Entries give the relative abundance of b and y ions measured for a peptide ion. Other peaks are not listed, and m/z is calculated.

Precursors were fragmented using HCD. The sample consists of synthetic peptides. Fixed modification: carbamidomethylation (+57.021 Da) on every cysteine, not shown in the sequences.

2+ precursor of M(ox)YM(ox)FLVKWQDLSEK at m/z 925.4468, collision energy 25
    147.113 [155] <y1>
    276.155 [133] <y2>
    311.106 [200] <b2>
    363.187 [366] <y3>
    458.141 [266] <b3>
    476.271 [733] <y4>
    591.298 [311] <y5>
    605.210 [244] <b4>
    718.294 [289] <b5>
    719.357 [189] <y6>
    770.397 [377] <y12++>
    817.362 [366] <b6>
    851.929 [122] <y13++>
    905.436 [666] <y7>
    1033.531 [999] <y8>
    1132.600 [422] <y9>
    1245.684 [278] <y10>
    1259.595 [122] <b9>
    1374.622 [355] <b10>
    1392.752 [377] <y11>

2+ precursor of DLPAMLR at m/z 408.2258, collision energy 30
    175.119 [110] <y1>
    229.118 [60] <b2>
    288.203 [40] <y2>
    294.170 [999] <y5++>
    419.243 [310] <y3>
    490.281 [599] <y4>
    587.333 [999] <y5>

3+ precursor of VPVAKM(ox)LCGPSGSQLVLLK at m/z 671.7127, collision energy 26
    147.113 [148] <y1>
    197.128 [407] <b2>
    260.197 [148] <y2>
    296.197 [111] <b3>
    367.234 [37] <b4>
    373.281 [185] <y3>
    458.243 [148] <b8++>
    472.349 [74] <y4>
    486.754 [74] <b9++>
    521.319 [481] <y10++>
    549.830 [222] <y11++>
    578.796 [74] <b11++>
    585.433 [74] <y5>
    629.845 [111] <y12++>
    713.492 [37] <y6>
    714.852 [74] <b14++>
    771.394 [185] <b15++>
    800.524 [74] <y7>
    820.929 [111] <b16++>
    823.952 [222] <y15++>
    857.545 [259] <y8>
    859.471 [777] <y16++>
    909.005 [999] <y17++>
    915.479 [111] <b8>
    944.578 [185] <y9>
    957.531 [629] <y18++>
    972.501 [111] <b9>
    1041.630 [259] <y10>
    1098.652 [333] <y11>
    1258.682 [74] <y12>

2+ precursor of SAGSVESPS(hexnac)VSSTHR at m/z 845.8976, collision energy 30
    159.076 [160] <b2>
    175.119 [160] <y1>
    303.130 [340] <b4>
    402.198 [310] <b5>
    500.258 [180] <y4>
    587.290 [450] <y5>
    1073.522 [999] <y8>
    1160.554 [619] <y9>
    1289.597 [240] <y10>

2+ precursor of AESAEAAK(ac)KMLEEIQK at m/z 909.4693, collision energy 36
    147.113 [400] <y1>
    201.087 [999] <b2>
    275.171 [330] <y2>
    288.119 [649] <b3>
    359.156 [310] <b4>
    388.255 [280] <y3>
    488.199 [120] <b5>
    517.298 [100] <y4>
    559.236 [120] <b6>
    630.273 [120] <b7>
    646.341 [240] <y5>
    759.425 [110] <y6>
    765.913 [90] <y13++>
    800.378 [110] <b8>
    809.429 [90] <y14++>
    890.465 [330] <y7>
    1018.560 [360] <y8>
    1059.514 [100] <b10>
    1188.666 [220] <y9>
    1259.703 [210] <y10>
    1330.740 [270] <y11>
    1430.683 [110] <b13>

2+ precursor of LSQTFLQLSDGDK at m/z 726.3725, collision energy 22
    147.113 [46] <y1>
    201.123 [116] <b2>
    262.140 [23] <y2>
    319.161 [128] <y3>
    329.182 [116] <b3>
    430.230 [290] <b4>
    434.188 [186] <y4>
    521.220 [441] <y5>
    577.298 [290] <b5>
    626.314 [674] <y11++>
    634.304 [476] <y6>
    669.830 [256] <y12++>
    690.382 [209] <b6>
    762.363 [604] <y7>
    818.441 [163] <b7>
    875.447 [999] <y8>
    931.525 [163] <b8>
    1018.557 [70] <b9>
    1022.515 [674] <y9>
    1123.563 [732] <y10>
    1133.584 [46] <b10>
    1251.622 [128] <y11>
    1305.632 [23] <b12>
    1338.654 [105] <y12>

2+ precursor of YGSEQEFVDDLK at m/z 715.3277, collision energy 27
    147.113 [370] <y1>
    221.092 [859] <b2>
    260.197 [919] <y2>
    308.124 [480] <b3>
    368.697 [10] <y6++>
    375.224 [370] <y3>
    437.167 [280] <b4>
    490.251 [879] <y4>
    497.248 [130] <y8++>
    561.769 [40] <y9++>
    565.225 [180] <b5>
    589.319 [629] <y5>
    605.285 [110] <y10++>
    633.796 [60] <y11++>
    694.268 [150] <b6>
    736.388 [999] <y6>
    841.336 [90] <b7>
    865.430 [879] <y7>
    940.405 [80] <b8>
    993.489 [609] <y8>
    1055.432 [50] <b9>
    1122.531 [280] <y9>
    1170.459 [110] <b10>
    1209.563 [340] <y10>
    1266.585 [470] <y11>
    1283.543 [20] <b11>

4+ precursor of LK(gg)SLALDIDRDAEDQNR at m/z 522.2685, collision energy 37
    175.119 [150] <y1>
    289.162 [60] <y2>
    356.229 [70] <b2>
    411.194 [10] <y10+++>
    417.220 [380] <y3>
    443.261 [90] <b3>
    502.231 [270] <y8++>
    532.247 [170] <y4>
    556.345 [80] <b4>
    559.745 [300] <y9++>
    616.287 [659] <y10++>
    627.382 [360] <b5>
    658.328 [20] <y16+++>
    661.290 [50] <y5>
    673.800 [999] <y11++>
    730.342 [220] <y12++>
    732.327 [110] <y6>
    740.466 [70] <b6>
    765.861 [80] <y13++>
    822.403 [20] <y14++>
    847.354 [90] <y7>
    855.493 [30] <b7>
    865.919 [10] <y15++>

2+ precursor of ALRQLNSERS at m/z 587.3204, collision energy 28
    185.128 [140] <b2>
    262.151 [569] <y2>
    341.230 [330] <b3>
    456.749 [50] <b8++>
    478.226 [130] <y4>
    534.799 [999] <b9++>
    582.372 [130] <b5>
    592.269 [180] <y5>
    696.415 [110] <b6>
    705.353 [160] <y6>
    833.411 [330] <y7>
    912.490 [370] <b8>

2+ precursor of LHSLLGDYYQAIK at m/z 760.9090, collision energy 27
    147.113 [80] <y1>
    251.150 [999] <b2>
    260.197 [60] <y2>
    331.234 [60] <y3>
    338.182 [240] <b3>
    451.266 [150] <b4>
    459.293 [50] <y4>
    531.766 [20] <b9++>
    564.350 [190] <b5>
    595.796 [30] <b10++>
    621.372 [20] <b6>
    622.356 [40] <y5>
    631.314 [40] <b11++>
    704.367 [400] <y12++>
    736.399 [40] <b7>
    785.419 [110] <y6>
    899.462 [40] <b8>
    900.446 [70] <y7>
    957.468 [480] <y8>
    1062.526 [30] <b9>
    1070.552 [280] <y9>
    1183.636 [190] <y10>
    1190.584 [40] <b10>
    1261.621 [80] <b11>
    1270.668 [859] <y11>
    1374.705 [40] <b12>